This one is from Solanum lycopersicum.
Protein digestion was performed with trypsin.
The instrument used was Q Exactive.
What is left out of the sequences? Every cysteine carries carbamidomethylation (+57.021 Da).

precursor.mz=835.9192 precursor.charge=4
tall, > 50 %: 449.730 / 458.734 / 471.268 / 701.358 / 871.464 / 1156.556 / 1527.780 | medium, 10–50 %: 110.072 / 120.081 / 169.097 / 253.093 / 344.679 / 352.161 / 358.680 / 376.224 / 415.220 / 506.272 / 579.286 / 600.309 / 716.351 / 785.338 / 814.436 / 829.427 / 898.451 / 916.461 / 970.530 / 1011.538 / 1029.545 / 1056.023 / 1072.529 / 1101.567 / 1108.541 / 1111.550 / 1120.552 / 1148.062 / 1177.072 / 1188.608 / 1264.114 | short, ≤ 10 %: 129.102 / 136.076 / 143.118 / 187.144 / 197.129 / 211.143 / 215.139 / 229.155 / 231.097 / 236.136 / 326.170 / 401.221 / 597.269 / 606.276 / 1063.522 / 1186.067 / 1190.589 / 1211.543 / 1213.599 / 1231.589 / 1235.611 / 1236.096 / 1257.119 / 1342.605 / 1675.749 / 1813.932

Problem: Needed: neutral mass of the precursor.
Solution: 3339.648 Da. Working: subtract the proton mass 1.00728 from the m/z, then multiply by 4.

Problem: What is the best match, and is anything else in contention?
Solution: DHVLNHLSIPAACFTHPEISMVGLTEPQAR - almost certain

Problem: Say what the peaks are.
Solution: 471.27 = y4, 236.14 = y4^2, 600.31 = y5, 701.36 = y6, 814.44 = y7, 871.46 = y8, 970.53 = y9, 1101.57 = y10, 1188.61 = y11, 1527.78 = y14, 1072.53 = y19^2, 1156.56 = y21^2, 253.09 = b2, 352.16 = b3, 579.29 = b5, 716.35 = b6, 358.68 = b6^2, 829.43 = b7, 415.22 = b7^2, 916.46 = b8, 458.73 = b8^2, 1029.55 = b9, 1120.55 = b20^2, 1186.07 = b21^2, 1235.61 = b22^2, 1264.11 = b23^2, 1063.52 = y19-H2O^2, 1148.06 = y21-NH3^2, 898.45 = b8-H2O, 449.73 = b8-H2O^2, 1011.54 = b9-H2O, 506.27 = b9-H2O^2, 1111.55 = b20-H2O^2, 1177.07 = b21-H2O^2, 169.10 = int PA, 187.14 = int LT-CO, 197.13 = int LT-H2O, 211.14 = int IP, 215.14 = int LT, 231.10 = int TE, 401.22 = int MVGL, 110.07 = immonium H, 120.08 = immonium F

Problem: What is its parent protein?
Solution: dihydrolipoyl dehydrogenase (A0A3Q7ENY7), residues 430 to 459; it is shared, with other genes numbering 1.

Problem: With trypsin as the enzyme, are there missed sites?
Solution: Count: 0.

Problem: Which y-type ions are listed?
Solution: y4, y5, y6, y7, y8, y9, y10, y11, y14, y19 and y21.